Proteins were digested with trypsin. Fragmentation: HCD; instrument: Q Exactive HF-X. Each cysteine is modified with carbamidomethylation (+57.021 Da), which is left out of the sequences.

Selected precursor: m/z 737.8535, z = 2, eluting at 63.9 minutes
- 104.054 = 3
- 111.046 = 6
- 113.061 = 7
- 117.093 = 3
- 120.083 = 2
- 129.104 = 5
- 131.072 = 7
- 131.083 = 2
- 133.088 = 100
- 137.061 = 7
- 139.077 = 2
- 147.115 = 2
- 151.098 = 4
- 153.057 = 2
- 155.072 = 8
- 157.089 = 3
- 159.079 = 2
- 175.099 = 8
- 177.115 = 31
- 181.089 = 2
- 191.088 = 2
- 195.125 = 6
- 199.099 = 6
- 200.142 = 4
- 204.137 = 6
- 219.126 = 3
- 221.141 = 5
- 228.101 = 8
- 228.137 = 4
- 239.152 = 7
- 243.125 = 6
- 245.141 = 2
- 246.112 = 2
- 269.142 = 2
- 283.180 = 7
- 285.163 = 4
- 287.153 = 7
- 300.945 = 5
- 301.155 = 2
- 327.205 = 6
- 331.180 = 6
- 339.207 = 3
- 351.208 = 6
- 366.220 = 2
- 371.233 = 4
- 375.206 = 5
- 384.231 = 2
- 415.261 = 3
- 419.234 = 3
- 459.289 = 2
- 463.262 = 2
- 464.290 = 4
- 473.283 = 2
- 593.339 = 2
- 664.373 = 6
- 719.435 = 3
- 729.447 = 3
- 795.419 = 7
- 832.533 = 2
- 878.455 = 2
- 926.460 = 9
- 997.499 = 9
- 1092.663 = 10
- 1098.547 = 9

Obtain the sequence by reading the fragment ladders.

At charge 2+, a precursor m/z of 737.8535 gives a neutral mass of 1473.692 Da.

y series, C-terminal residue first, counted from water plus a proton (19.018):
y1 147.115: +128.097 = K
y2 204.137: +57.022 = G
y3 351.208: +147.071 = F
y4 464.290: +113.082 = L/I
y5 593.339: +129.049 = E
y6 664.373: +71.034 = A
y7 795.419: +131.046 = M
y8 926.460: +131.041 = M
y9 997.499: +71.039 = A
y10 1098.547: +101.048 = T
Last y -> MH+ (whole peptide): 376.15 = a gap of unknown composition

We read the b series from the N-terminus, starting from a proton (1.007):
b2 159.079: +158.072 = a gap consistent with A + S, or G + T
b3 246.112: +87.033 = S

Between the cleavages of b 246.112 and y 1098.547, by the precursor mass: 131.05 = M

That gives [158.072]SMTAMMAELFGK; these steps do not settle the rest. L stands for leucine or isoleucine, which have the same mass.

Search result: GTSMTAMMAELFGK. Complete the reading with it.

158.072 = GT (calculated 158.069)
Its calculated mass is 1473.667 Da, and the precursor gives 1473.692.

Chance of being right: 99%
Identified fragments:
* 104.054 = imm(M)
* 120.083 = imm(F)
* 129.104 = y1-H2O
* 131.083 = a2
* 147.115 = y1
* 159.079 = b2
* 204.137 = y2
* 228.101 = b3-H2O
* 246.112 = b3
* 351.208 = y3
* 464.290 = y4
* 593.339 = y5
* 664.373 = y6
* 795.419 = y7
* 926.460 = y8
* 997.499 = y9
* 1098.547 = y10